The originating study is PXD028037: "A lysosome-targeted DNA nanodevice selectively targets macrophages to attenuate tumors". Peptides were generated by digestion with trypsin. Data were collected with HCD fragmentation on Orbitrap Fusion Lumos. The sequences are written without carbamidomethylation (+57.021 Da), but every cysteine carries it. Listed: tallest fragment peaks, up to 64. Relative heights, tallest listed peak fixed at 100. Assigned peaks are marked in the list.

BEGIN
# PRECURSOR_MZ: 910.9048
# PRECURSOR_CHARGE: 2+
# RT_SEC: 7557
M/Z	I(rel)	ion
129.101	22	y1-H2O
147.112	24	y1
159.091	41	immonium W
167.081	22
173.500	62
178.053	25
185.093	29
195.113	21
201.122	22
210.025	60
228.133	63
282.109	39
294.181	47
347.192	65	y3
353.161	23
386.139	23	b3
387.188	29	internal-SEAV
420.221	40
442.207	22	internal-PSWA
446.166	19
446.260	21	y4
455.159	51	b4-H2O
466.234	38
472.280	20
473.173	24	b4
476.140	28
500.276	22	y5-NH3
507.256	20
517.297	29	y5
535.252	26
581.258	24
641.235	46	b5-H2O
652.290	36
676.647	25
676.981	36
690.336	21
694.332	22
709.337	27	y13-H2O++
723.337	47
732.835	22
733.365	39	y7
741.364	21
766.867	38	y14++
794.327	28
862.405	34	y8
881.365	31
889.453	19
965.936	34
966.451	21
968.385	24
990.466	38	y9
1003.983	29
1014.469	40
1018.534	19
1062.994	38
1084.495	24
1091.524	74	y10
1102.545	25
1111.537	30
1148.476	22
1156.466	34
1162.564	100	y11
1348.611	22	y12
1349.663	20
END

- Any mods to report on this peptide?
  Yes. Mods: acetylation on the N-terminus.

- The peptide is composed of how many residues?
  Its length is 16 residues.

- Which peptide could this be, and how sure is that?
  {"(ac)-MDPSWATQESEAVAEK": "high, 99%"}

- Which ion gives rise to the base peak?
  The peak at m/z 1162.564 comes from y11, that is, the last 11 residues (ATQESEAVAEK), charge 1+.

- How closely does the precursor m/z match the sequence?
  The mass error is +0.9 ppm, as the calculated m/z is 910.9040.

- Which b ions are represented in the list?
  b3 and b4.